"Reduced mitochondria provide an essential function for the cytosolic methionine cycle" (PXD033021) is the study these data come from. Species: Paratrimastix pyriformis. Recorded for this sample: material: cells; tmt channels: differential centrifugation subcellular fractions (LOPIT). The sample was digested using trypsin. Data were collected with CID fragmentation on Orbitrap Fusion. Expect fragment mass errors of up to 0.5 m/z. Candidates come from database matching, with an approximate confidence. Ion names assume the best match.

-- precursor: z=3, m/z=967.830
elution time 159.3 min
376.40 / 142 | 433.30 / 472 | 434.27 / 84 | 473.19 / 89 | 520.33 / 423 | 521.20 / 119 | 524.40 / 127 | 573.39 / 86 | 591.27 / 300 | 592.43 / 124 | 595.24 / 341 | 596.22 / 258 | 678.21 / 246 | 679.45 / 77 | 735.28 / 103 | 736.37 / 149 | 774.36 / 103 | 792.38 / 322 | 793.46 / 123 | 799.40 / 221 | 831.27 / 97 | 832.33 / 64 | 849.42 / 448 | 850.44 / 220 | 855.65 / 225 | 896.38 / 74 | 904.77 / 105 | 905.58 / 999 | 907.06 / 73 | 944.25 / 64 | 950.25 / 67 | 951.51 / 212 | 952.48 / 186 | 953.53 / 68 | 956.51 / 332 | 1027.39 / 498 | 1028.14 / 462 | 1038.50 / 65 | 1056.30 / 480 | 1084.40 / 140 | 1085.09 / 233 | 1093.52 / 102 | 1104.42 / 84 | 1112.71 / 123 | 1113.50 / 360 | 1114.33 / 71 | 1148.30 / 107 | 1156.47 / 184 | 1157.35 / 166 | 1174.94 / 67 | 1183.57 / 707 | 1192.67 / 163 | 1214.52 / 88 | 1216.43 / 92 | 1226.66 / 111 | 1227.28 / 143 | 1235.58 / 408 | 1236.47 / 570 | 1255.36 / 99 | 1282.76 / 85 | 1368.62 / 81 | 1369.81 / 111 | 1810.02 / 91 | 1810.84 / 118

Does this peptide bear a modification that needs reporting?
Yes. Modification entry: a TMT 6/10/11-plex tag on the N-terminus, carbamidomethylation on C5 and a TMT 6/10/11-plex tag on K24.

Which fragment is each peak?
376.40 [y_1]; 433.30 [y_2]; 520.33 [y_3]; 591.27 [y_4]; 678.21 [y_5]; 735.28 [y_6]; 792.38 [y_7]; 849.42 [y_8]; 1093.52 [y_10]; 1192.67 [y_11]; 524.40 [b_2]; 595.24 [b_3]; 951.51 [b_6]; 1038.50 [b_7]; 1368.62 [b_10]; 855.65 [b_13^2]; 904.77 [b_14^2]; 1027.39 [b_16^2]; 1084.40 [b_18^2]; 1112.71 [b_19^2]; 1156.47 [b_20^2]; 1235.58 [b_22^2]; 573.39 [y_4-H2O]; 774.36 [y_7-H2O]; 434.27 [y_2 M+1]; 521.20 [y_3 M+1]; 592.43 [y_4 M+1]; 793.46 [y_7 M+1]; 850.44 [y_8 M+1]

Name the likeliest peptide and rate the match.
[TMT6plex]-FFAPC[Carbamidomethyl]VSQDSPMLVMLGGGSASGK[TMT6plex] (99%)